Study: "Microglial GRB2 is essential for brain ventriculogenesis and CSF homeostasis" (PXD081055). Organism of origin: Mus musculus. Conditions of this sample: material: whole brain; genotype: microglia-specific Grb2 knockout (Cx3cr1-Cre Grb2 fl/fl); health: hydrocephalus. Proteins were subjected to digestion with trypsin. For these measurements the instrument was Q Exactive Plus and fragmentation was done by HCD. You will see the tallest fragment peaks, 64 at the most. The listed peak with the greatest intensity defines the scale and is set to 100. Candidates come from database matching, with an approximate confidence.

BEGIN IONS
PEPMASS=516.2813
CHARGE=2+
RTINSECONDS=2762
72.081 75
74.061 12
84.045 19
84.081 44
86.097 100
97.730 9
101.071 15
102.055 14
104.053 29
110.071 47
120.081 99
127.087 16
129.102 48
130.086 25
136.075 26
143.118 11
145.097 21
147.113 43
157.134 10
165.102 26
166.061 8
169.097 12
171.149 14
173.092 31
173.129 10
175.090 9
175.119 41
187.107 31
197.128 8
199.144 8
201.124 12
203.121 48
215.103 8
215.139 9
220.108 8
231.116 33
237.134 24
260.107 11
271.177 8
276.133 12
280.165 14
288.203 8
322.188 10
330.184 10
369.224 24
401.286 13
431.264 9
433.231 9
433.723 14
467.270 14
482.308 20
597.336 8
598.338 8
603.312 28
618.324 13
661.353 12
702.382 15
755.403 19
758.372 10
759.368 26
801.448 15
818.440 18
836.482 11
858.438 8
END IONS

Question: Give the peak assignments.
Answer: 72.081 (Imm-V), 84.081 (Imm-K-NH3), 104.053 (Imm-M), 129.102 (y1-H2O), 130.086 (y1-NH3), 147.113 (y1), 187.107 (y2-NH3), 203.121 (a2), 231.116 (b2), 330.184 (b3), 431.264 (y5), 603.312 (y7), 702.382 (y8), 801.448 (y9)

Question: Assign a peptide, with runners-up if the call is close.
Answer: MVVVGN[Deamidated]GAVGK
Probability correct: 0.95
Lower-ranked matches: n/a

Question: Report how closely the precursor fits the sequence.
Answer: Compared with the calculated m/z (516.2813), the error amounts to -0.1 ppm.

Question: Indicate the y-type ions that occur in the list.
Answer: y1, y5, y7, y8 and y9.

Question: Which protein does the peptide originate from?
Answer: Ras-related protein Rab-23 (Rab23, P35288), residues 12 to 22.